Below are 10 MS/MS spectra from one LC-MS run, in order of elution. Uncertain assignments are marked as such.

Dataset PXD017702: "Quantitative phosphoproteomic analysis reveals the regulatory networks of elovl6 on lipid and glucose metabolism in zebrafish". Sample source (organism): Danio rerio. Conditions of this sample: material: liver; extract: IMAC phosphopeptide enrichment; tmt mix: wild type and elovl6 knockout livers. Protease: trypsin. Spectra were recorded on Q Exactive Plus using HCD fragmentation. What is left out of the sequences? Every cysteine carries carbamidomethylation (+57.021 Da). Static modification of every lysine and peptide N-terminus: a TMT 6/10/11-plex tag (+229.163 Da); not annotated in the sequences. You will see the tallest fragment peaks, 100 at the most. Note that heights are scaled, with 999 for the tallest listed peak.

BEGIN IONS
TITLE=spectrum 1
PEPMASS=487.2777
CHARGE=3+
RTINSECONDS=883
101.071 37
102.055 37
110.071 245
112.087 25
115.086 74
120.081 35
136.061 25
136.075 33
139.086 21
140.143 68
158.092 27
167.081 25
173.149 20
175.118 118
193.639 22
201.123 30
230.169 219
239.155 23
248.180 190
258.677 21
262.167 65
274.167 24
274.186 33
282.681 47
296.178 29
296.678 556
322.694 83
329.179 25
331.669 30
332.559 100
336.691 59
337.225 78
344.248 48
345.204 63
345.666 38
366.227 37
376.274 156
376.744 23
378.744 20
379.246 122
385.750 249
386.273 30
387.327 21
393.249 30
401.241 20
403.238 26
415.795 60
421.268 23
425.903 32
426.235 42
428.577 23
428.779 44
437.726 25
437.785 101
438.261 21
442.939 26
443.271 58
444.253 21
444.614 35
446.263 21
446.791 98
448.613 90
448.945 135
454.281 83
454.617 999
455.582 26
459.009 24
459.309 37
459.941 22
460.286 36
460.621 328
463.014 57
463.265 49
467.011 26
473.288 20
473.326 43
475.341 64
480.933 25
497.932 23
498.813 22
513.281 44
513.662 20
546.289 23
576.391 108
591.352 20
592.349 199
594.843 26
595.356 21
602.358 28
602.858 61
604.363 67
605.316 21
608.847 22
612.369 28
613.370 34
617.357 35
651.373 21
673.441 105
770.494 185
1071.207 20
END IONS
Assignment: RHS[Phospho]PPTVK
How sure: 99%
Mass error: -0.1 ppm
Observed mass: 1458.811 Da
Order not fixed by the main ion series: none
Peak assignments: immonium H (110.071), immonium R-NH3 (112.087), b1++ (193.639), internal-TV (201.123), whole tag (230.169), b2++ (262.167), b3-H3PO4++ (296.678), y4++ (337.225), b4-H3PO4++ (345.204), b3++ (345.666), y1 (376.274), y5-H2O++ (376.744), y5++ (385.750), b1 (386.273), b6-H3PO4++ (444.253), p-H3PO4+++ (454.617), y2 (475.341), y3 (576.391), b3-H3PO4 (592.349), y4 (673.441), y5 (770.494)

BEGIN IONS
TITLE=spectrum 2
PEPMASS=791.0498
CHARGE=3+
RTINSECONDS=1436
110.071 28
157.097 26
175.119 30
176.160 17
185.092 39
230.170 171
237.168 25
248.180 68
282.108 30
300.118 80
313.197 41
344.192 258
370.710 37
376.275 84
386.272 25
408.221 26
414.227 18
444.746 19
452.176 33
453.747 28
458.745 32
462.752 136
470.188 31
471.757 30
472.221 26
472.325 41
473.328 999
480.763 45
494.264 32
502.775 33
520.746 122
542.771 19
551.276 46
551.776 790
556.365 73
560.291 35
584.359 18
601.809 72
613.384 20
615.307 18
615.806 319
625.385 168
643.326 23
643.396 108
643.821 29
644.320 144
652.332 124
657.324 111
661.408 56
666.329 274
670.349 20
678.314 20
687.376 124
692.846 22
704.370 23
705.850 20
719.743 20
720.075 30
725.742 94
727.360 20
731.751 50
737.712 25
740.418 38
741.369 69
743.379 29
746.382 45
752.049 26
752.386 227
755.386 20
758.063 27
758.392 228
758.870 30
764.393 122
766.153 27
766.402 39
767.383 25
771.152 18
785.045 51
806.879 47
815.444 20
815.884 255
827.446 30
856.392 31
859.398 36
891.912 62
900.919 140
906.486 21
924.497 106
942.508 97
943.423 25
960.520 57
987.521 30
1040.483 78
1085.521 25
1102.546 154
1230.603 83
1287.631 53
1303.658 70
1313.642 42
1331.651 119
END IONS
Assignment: RWDQTADQTPSN[Deamidated]S[Phospho]TPK
How sure: 90%
Mass error: +0.7 ppm
Observed mass: 2370.128 Da
Order not fixed by the main ion series: W2-D3, S13-T14
Peak assignments: internal-PS-CO (157.097), internal-PS (185.092), whole tag (230.170), y2++ (237.168), internal-PSN[Deamidated]-H2O (282.108), internal-PSN[Deamidated] (300.118), b3++ (344.192), y1 (376.275), b1 (386.272), b4++ (408.221), b5++ (458.745), y7-H3PO4++ (471.757), y6++ (472.221), y2 (473.328), b6++ (494.264), y7++ (520.746), b7-H2O++ (542.771), b7++ (551.776), y3-H2O (556.365), b8++ (615.806), y4-H3PO4 (643.396), y10-H3PO4++ (643.821), b9-H2O++ (657.324), b9++ (666.329), b3-NH3 (670.349), b3 (687.376), b10-H2O++ (705.850), y4 (741.369), p-H3PO4+++ (758.392), p-H2O+++ (785.045), b12-H2O++ (806.879), b12++ (815.884), y5 (856.392), b14-H3PO4++ (900.919), y7-H3PO4 (942.508), y6 (943.423), b6 (987.521), y7 (1040.483), b7-NH3 (1085.521), b7 (1102.546), b8 (1230.603), a9 (1303.658), b9-H2O (1313.642), b9 (1331.651)

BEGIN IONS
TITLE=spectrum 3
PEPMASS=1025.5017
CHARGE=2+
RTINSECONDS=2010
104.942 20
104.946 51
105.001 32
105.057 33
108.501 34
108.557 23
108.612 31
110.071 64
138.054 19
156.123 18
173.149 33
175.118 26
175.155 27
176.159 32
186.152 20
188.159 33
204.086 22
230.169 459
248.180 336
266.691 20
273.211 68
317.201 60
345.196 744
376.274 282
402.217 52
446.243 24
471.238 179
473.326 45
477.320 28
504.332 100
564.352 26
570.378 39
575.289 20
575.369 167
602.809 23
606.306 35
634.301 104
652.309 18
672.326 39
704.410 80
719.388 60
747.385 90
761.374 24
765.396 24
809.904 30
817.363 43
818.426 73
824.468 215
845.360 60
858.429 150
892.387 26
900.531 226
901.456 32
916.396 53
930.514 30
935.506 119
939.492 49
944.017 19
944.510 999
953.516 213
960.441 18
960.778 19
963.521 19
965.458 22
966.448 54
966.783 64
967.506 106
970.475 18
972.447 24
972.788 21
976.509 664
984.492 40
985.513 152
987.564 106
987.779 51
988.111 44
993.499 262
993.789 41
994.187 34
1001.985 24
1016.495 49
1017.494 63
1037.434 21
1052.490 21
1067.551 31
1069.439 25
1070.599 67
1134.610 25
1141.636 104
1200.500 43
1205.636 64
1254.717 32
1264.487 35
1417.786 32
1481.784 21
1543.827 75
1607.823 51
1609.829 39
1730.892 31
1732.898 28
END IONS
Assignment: N[Deamidated]GS[Phospho]YIAM[Oxidation]SPVEAQK
How sure: 90%
Mass error: -0.3 ppm
Observed mass: 2048.989 Da
Order not fixed by the main ion series: Y4-I5, P9-V10
Peak assignments: whole tag (230.169), a1 (317.201), b1 (345.196), y1 (376.274), b2 (402.217), b3-H3PO4 (471.238), y2 (504.332), y3 (575.369), b4-H3PO4 (634.301), y4 (704.410), b5-H3PO4 (747.385), a5 (817.363), b6-H3PO4 (818.426), b5 (845.360), y6 (900.531), b6 (916.396), b7-H3PO4 (965.458), p-H3PO4++ (976.509), y7 (987.564), p-CH4SO++ (993.499), p-H2O++ (1016.495), b8-H3PO4 (1052.490), y8-CH4SO (1070.599), y9-CH4SO (1141.636), y9 (1205.636), y10-CH4SO (1254.717), y11-CH4SO (1417.786), y11 (1481.784), y13-H3PO4 (1607.823)

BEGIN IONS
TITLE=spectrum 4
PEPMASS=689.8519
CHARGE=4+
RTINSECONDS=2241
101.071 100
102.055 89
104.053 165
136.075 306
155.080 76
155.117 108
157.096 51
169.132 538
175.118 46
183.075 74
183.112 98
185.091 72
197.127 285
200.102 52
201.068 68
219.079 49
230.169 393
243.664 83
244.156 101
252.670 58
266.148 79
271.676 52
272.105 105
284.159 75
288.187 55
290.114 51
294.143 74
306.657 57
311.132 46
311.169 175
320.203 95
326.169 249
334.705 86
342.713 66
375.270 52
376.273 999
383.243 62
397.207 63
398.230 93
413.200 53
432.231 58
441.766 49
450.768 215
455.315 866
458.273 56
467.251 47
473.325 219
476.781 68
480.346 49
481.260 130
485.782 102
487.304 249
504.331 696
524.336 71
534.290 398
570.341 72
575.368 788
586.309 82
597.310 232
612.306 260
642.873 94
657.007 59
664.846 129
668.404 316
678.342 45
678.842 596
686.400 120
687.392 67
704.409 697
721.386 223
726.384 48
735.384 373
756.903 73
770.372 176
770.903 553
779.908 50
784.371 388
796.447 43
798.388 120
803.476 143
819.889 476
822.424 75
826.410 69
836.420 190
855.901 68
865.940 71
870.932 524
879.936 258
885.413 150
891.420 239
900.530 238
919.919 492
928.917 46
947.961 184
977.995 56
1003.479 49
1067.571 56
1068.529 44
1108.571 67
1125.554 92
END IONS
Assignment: NNQPLRN[Deamidated]GS[Phospho]YIAMSPVEAQK
How sure: 90%
Mass error: +0.5 ppm
Observed mass: 2755.378 Da
Order not fixed by the main ion series: N1-Q3, P4-L5, G8-I11
Peak assignments: immonium Q (101.071), immonium E (102.055), immonium M (104.053), immonium Y (136.075), internal-SP-CO (157.096), internal-PV-CO (169.132), internal-SP (185.091), internal-PV (197.127), internal-AQ (200.102), internal-MS-H2O (201.068), internal-MS (219.079), whole tag (230.169), y2-NH3++ (244.156), y2++ (252.670), internal-SPV-H2O (266.148), internal-AMS-H2O (272.105), internal-SPV (284.159), y3++ (288.187), internal-AMS (290.114), internal-PVE (326.169), y1 (376.273), internal-PVEA (397.207), internal-SPVE (413.200), y6-H2O++ (441.766), y6++ (450.768), b6++ (476.781), y2-NH3 (487.304), y2 (504.331), b7++ (534.290), y3 (575.368), b3 (586.309), b9-H3PO4++ (597.310), b10-H3PO4++ (678.842), y4-H2O (686.400), y4 (704.409), b11-H3PO4++ (735.384), b12-H3PO4++ (770.903), b11++ (784.371), b5 (796.447), y5 (803.476), b12++ (819.889), b13-H3PO4++ (836.420), b14-H3PO4++ (879.936), b13++ (885.413), y6 (900.530), b14-H2O++ (919.919), b14++ (928.917), b16-H3PO4++ (977.995), b7 (1067.571)

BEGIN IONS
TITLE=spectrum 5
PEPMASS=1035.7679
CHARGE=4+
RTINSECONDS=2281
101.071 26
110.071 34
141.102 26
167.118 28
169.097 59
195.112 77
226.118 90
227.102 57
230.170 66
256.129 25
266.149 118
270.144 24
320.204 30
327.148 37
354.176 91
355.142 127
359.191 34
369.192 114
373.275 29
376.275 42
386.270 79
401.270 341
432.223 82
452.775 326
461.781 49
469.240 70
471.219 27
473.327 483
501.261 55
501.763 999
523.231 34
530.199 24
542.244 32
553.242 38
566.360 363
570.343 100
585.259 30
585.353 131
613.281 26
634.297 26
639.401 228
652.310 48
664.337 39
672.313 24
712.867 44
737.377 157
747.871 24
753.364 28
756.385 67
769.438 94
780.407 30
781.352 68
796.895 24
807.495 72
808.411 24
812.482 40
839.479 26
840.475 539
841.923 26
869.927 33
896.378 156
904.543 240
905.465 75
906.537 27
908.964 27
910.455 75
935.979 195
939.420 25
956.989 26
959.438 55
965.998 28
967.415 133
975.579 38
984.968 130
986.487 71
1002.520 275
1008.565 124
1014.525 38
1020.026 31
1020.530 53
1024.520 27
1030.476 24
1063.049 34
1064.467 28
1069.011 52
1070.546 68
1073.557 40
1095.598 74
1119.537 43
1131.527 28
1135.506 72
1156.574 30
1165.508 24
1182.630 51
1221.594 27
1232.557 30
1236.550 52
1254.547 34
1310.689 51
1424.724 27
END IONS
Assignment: RPT[Phospho]PPPS[Phospho]PNTQAGVQPPPPPPPIAHPVFSHNAPQQP isolated at M+1
How sure: 85%
Also possible: RPT[Phospho]PPPSPNT[Phospho]QAGVQPPPPPPPIAHPVFSHNAPQQP isolated at M+1 (confidence 5%)
The site of the modification is ambiguous.
Observed mass: 4139.042 Da (M+1 peak)
Order not fixed by the main ion series: P2-T3, P4-Q15, P19-H25, P26-A32, P33-P36
Peak assignments under the best match: immonium Q (101.071), immonium H (110.071), y2-H2O (226.118), y2-NH3 (227.102), whole tag (230.170), y3-H2O (354.176), b1 (386.270), y4 (469.240), b7-NH3++ (553.242), b3-H3PO4 (566.360), b3 (664.337), b13-H3PO4++ (796.895), y17-NH3++ (908.964), b15-H3PO4++ (910.455), y18-H2O++ (956.989), b15++ (959.438), y18++ (965.998), y19++ (1014.525), b7-H3PO4 (1024.520), y20++ (1063.049), y11 (1221.594)

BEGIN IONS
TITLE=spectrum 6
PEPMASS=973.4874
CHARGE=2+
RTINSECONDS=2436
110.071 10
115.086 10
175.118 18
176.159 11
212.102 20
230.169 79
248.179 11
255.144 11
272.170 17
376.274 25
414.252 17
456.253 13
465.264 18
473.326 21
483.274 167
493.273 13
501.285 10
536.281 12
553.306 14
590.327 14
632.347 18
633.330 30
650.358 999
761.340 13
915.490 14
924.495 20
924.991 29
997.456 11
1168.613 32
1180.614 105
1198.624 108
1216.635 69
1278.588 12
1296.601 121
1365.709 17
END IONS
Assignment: PSS[Phospho]PTAFALDPPPSPR
How sure: 95%
Mass error: +2.7 ppm
Observed mass: 1944.960 Da
Order not fixed by the main ion series: P1-S2, P4-F7, A8-D10, P13-S14
Peak assignments: y1 (175.118), whole tag (230.169), y2-NH3 (255.144), y2 (272.170), b2 (414.252), y4 (456.253), b3-H3PO4 (483.274), y5-NH3 (536.281), y5 (553.306), y6-H2O (632.347), y6-NH3 (633.330), y6 (650.358), b5-H2O (761.340), p-H3PO4++ (924.495), p-H3PO4++ 13C (924.991), b7 (997.456), b10-H3PO4 (1198.624), b10-H2O (1278.588), b10 (1296.601), y13 (1365.709)

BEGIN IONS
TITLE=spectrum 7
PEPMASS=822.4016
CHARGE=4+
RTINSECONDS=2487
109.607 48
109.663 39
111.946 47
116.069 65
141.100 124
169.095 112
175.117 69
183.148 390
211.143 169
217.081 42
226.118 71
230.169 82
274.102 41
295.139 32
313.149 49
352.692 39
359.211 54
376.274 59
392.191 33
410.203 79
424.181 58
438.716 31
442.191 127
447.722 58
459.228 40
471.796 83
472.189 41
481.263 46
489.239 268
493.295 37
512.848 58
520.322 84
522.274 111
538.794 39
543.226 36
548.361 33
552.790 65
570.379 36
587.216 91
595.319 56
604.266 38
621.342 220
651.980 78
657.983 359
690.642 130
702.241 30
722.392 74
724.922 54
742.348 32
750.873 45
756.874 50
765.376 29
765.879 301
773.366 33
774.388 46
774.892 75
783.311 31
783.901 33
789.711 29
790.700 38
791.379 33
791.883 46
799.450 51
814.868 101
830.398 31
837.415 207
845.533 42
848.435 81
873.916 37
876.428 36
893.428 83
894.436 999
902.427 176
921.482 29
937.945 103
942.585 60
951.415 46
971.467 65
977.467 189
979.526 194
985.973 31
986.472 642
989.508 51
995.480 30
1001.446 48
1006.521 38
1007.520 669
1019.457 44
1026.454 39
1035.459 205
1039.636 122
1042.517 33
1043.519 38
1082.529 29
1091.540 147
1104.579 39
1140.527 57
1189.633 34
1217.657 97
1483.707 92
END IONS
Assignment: EYVTDGIPIPAGS[Phospho]EPEDEVKN[Deamidated]GTSSR
How sure: 90%
Mass error: +2.4 ppm
Observed mass: 3285.577 Da
Order not fixed by the main ion series: P10-A11, G12-E14, P15-V19, K20-S25
Peak assignments: internal-PA-CO (141.100), internal-PA (169.095), y1 (175.117), internal-IP-CO (183.148), internal-IP (211.143), internal-TD (217.081), internal-PAG (226.118), whole tag (230.169), internal-TDG (274.102), b1 (359.211), y7-H2O++ (481.263), y5-H2O (489.239), b2 (522.274), y9-H2O++ (595.319), y6-H2O (604.266), b3 (621.342), y17+++ (690.642), b4 (722.392), y12-H2O++ (765.879), y12++ (774.892), y13-H2O++ (830.398), b5 (837.415), y14-H3PO4++ (873.916), b6-H2O (876.428), b6 (894.436), y15-H3PO4++ (902.427), y16-H3PO4++ (937.945), y15++ (951.415), y7 (979.526), y17-H3PO4++ (986.472), b7-H2O (989.508), b7 (1007.520), y17-H2O++ (1026.454), y17++ (1035.459), y19-H3PO4++ (1091.540), b8 (1104.579), y19++ (1140.527), y9-H2O (1189.633), b9 (1217.657)

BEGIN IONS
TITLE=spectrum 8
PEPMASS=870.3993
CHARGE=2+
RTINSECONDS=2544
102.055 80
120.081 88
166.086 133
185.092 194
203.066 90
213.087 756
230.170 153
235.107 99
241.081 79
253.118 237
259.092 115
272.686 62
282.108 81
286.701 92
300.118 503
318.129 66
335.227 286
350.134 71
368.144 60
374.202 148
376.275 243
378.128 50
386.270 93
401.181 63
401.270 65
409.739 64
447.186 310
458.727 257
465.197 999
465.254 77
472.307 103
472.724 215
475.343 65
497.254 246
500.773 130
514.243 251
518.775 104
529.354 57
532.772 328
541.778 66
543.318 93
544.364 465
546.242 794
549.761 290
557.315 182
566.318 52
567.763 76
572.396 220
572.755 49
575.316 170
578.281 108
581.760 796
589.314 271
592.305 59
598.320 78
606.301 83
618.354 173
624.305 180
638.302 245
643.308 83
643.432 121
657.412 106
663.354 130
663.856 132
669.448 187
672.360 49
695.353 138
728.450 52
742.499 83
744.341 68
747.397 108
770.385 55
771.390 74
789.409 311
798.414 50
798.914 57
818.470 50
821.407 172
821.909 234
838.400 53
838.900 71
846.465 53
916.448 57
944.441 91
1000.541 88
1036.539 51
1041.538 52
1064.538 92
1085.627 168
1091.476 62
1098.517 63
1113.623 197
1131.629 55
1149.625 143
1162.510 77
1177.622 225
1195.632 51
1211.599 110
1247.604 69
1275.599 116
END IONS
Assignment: RYS[Phospho]EVM[Oxidation]ALPDSF
How sure: 99%
Mass error: +0.0 ppm
Observed mass: 1738.784 Da
Order not fixed by the main ion series: Y2-V5
Peak assignments: immonium E (102.055), immonium F (120.081), y1 (166.086), whole tag (230.170), y2-H2O (235.107), y2 (253.118), internal-PDS-H2O (282.108), internal-PDS (300.118), y3-H2O (350.134), y3 (368.144), b1 (386.270), y4-H2O (447.186), y4 (465.197), b6-H3PO4++ (497.254), b7-H3PO4++ (532.772), b6++ (546.242), b7-H2O++ (572.755), y5 (578.281), b7++ (581.760), b8-H3PO4++ (589.314), b3-H3PO4 (618.354), b8++ (638.302), b10-H3PO4++ (695.353), b10++ (744.341), b4-H3PO4 (747.397), p-H3PO4++ (821.407), p-H3PO4++ 13C (821.909), p-CH4SO++ (838.400), p-CH4SO++ 13C (838.900), b5-H3PO4 (846.465), a5 (916.448), b5 (944.441), b7-H3PO4 (1064.538), b6 (1091.476), b7-CH4SO (1098.517), b7 (1162.510), b8-H3PO4 (1177.622), b8-CH4SO (1211.599), a8 (1247.604), b8 (1275.599)

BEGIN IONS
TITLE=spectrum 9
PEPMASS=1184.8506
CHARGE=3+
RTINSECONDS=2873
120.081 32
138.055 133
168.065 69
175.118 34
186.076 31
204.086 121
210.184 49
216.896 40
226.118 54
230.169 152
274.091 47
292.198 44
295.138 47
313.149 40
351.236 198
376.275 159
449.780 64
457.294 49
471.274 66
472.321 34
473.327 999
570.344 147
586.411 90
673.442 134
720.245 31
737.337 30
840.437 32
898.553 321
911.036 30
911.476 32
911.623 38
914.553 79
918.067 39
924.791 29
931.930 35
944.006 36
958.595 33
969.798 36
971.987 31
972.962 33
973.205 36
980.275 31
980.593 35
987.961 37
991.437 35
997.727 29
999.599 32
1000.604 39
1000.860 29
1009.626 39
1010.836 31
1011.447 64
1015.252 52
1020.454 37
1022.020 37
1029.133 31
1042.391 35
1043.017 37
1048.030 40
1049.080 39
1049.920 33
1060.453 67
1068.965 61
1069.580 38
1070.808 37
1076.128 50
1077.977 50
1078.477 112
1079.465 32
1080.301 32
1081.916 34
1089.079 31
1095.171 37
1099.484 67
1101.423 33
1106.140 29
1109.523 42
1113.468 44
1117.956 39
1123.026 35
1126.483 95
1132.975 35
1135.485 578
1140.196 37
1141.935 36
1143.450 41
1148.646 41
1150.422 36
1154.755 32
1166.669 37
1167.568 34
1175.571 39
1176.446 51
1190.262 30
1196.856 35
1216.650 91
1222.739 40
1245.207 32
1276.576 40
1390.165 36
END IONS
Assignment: TAS[Phospho]VS[Phospho]SNAS[Phospho]PSEGTAAMGNFGCTPQSLPK
How sure: 40%
Also possible: TAS[Phospho]VSS[Phospho]NAS[Phospho]PSEGTAAMGNFGCTPQSLPK (confidence 25%); TAS[Phospho]VS[Phospho]S[Phospho]NASPSEGTAAMGNFGCTPQSLPK (confidence 10%); none of these (confidence 25%)
The site of the modification is ambiguous.
Observed mass: 3551.530 Da
Peak assignments under the best match: immonium F (120.081), whole tag (230.169), internal-PQS-H2O (295.138), internal-PQS (313.149), y1 (376.275), y6++ (449.780), b3-H3PO4 (471.274), y2 (473.327), b4-H3PO4 (570.344), y3 (586.411), y4 (673.442), b5-H3PO4 (737.337), y6 (898.553), y7 (999.599), y7 13C (1000.604), b9-H3PO4 (1176.446), y9 (1216.650)

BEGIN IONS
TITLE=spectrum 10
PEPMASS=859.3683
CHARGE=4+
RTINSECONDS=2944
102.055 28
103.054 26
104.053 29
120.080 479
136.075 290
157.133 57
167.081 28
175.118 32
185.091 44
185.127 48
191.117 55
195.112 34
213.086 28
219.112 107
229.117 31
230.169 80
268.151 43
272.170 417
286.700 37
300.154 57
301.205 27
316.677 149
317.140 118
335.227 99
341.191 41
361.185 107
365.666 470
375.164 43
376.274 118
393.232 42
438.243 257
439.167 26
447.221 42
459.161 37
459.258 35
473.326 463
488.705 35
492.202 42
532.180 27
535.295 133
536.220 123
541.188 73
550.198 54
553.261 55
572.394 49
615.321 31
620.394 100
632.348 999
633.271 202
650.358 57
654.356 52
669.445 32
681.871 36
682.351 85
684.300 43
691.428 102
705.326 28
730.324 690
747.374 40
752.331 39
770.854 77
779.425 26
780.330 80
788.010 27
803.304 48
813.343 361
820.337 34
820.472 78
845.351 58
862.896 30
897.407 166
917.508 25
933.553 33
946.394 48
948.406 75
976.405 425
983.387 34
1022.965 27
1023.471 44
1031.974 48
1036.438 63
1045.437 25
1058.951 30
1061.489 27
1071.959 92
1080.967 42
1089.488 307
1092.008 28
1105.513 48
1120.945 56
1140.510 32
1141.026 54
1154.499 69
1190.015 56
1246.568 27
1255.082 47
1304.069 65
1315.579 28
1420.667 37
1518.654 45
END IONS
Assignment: YCMEYIPES[Phospho]RPSS[Phospho]PTAFALDPPPS[Phospho]PR
How sure: 75%
Also possible: YCMEYIPESRPS[Phospho]S[Phospho]PTAFALDPPPS[Phospho]PR (confidence 10%); YCMEYIPES[Phospho]RPS[Phospho]SPTAFALDPPPS[Phospho]PR (confidence 5%)
The site of the modification is ambiguous.
Observed mass: 3433.444 Da
Peak assignments under the best match: immonium E (102.055), immonium M (104.053), immonium F (120.080), immonium Y (136.075), internal-AL-CO (157.133), internal-PS-H2O (167.081), y1 (175.118), internal-PS (185.091), internal-AL (185.127), internal-AF-CO (191.117), internal-PP (195.112), internal-DP (213.086), internal-AF (219.112), internal-LD (229.117), whole tag (230.169), y5-H3PO4++ (268.151), y2 (272.170), internal-ALD (300.154), y6-H3PO4++ (316.677), y5++ (317.140), y3-H3PO4 (341.191), y6++ (365.666), b1 (393.232), y4-H3PO4 (438.243), y3 (439.167), internal-FALD (447.221), internal-PPPS[Phospho] (459.161), y5-H3PO4 (535.295), y4 (536.220), internal-PES[Phospho]R (550.198), b2 (553.261), y6-H3PO4 (632.348), y5 (633.271), b3 (684.300), y6 (730.324), y7-H3PO4 (747.374), b10-H3PO4++ (770.854), b4 (813.343), y7 (845.351), b12-H3PO4++ (862.896), b13-H3PO4++ (946.394), a5 (948.406), b5 (976.405), b15-H3PO4++ (1045.437), a6 (1061.489), b16-H3PO4++ (1080.967), b6 (1089.488), b16-H2O++ (1120.945), b17-H3PO4++ (1154.499), b18-H3PO4++ (1190.015), b19-H3PO4++ (1246.568), b20-H3PO4++ (1304.069), b8 (1315.579)